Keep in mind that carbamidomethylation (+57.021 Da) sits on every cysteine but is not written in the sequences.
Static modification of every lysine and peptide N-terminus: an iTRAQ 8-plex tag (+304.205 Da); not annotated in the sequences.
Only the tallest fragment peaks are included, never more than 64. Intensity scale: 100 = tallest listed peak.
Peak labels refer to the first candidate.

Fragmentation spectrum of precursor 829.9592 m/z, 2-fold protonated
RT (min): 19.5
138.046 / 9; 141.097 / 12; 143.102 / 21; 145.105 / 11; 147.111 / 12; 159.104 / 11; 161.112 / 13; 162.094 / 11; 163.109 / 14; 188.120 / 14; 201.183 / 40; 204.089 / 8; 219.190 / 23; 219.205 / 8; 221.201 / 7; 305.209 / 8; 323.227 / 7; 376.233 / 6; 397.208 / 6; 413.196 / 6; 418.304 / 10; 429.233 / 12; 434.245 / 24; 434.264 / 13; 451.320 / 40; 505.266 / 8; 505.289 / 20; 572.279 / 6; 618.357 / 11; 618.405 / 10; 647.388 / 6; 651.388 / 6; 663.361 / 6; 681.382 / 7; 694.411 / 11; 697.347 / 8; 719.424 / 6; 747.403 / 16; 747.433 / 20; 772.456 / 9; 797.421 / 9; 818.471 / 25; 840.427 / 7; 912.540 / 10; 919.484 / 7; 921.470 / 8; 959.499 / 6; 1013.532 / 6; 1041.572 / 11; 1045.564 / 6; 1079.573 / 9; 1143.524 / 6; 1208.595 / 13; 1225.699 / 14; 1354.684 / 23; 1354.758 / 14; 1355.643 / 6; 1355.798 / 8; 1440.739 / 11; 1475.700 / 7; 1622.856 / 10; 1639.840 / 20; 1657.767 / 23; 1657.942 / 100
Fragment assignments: y1 = 451.32; y3 = 694.41; y6 = 1041.57; y8 = 1225.70; b1 = 434.26; b2 = 505.29; b4 = 747.43; b5 = 818.47; b7 = 1079.57; b8 = 1208.60
Suggested sequence: EALEAFNEK (0.99)
Mass error: -5.9 ppm
Observed mass: 1657.904 Da

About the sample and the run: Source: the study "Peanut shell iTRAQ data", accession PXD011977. Source species: Arachis hypogaea. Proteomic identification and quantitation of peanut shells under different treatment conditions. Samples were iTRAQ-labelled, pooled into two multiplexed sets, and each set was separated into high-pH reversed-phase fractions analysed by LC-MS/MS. The peptides result from digestion with trypsin. These spectra were measured on TripleTOF 5600.